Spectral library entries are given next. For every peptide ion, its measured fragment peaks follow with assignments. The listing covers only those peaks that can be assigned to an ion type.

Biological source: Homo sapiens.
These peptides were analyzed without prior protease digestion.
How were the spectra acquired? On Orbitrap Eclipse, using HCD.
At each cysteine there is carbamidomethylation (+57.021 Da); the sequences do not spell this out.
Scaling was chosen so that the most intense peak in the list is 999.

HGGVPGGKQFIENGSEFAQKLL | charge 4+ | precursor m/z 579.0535
120.080; 886 = immonium F / 132.101; 213 = y1 / 195.087; 145 = b2 / 200.103; 113 = internal-AQ / 245.186; 154 = y2 / 252.109; 122 = b3 / 323.183; 203 = a4 / 351.180; 999 = b4 /
373.284; 194 = y3 / 460.238; 95 = b14+++ / 460.568; 98 = b14+++ isotope / 483.259; 232 = b10++ / 501.336; 140 = y4 / 539.795; 109 = b11++ / 572.376; 255 = y5 / 604.318; 159 = b12++ /
615.324; 107 = internal-PGGKQF / 661.339; 119 = b13++ / 672.361; 110 = b8-H2O / 690.364; 221 = b8 / 719.445; 312 = y6 / 724.368; 141 = b15-H2O++ / 797.897; 250 = b16++ / 798.396; 275 = b16++ isotope /
848.496; 134 = y7 / 970.974; 154 = b19++ / 971.483; 233 = b19++ isotope
Certainty: 99%